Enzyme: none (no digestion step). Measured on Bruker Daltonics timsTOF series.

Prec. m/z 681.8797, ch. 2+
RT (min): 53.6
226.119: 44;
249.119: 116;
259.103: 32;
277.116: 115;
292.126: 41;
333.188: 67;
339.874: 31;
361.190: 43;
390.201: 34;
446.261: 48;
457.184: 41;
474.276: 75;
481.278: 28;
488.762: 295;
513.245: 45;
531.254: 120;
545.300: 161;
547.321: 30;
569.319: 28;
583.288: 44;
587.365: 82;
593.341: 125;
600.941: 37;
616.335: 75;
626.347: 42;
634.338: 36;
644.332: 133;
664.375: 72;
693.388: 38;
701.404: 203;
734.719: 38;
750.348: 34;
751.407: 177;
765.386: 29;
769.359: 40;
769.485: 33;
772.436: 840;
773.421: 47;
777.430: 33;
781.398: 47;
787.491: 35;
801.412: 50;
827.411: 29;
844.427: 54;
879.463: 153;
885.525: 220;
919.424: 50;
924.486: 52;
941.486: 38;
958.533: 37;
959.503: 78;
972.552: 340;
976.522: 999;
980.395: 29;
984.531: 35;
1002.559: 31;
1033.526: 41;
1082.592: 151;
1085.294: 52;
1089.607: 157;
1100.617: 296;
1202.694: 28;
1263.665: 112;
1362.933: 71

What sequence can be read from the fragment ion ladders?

Precursor m/z = 681.8797, charge = 2+, neutral mass = 1361.745 Da.

y series, read from the C-terminus, starting from water plus a proton (19.018):
y2 361.190: +342.172 = a mass that would fit R + W
y3 474.276: +113.086 = L/I
y4 587.365: +113.089 = L/I
y5 701.404: +114.039 = N
y6 772.436: +71.032 = A
y7 885.525: +113.089 = L/I
y8 972.552: +87.027 = S
y9 1100.617: +128.065 = Q
y10 1263.665: +163.048 = Y
Intact peptide (MH+) less the final y ion: 99.09 = V

Sequence with mass gaps: VYQSLANLL[342.172]. L = Leu or Ile.

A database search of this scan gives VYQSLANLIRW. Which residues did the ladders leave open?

342.172 = RW (calculated 342.180)
The peptide's calculated mass is 1361.746 Da.

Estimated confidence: almost certain, 99%
Marked peaks: 361.190 y2 +RW, 474.276 y3 +I, 587.365 y4 +L, 701.404 y5 +N, 772.436 y6 +A, 885.525 y7 +L, 972.552 y8 +S, 1100.617 y9 +Q, 1263.665 y10 +Y, 1002.559 b9, 1082.592 y9-18, 644.332 b6-18, 984.531 b9-18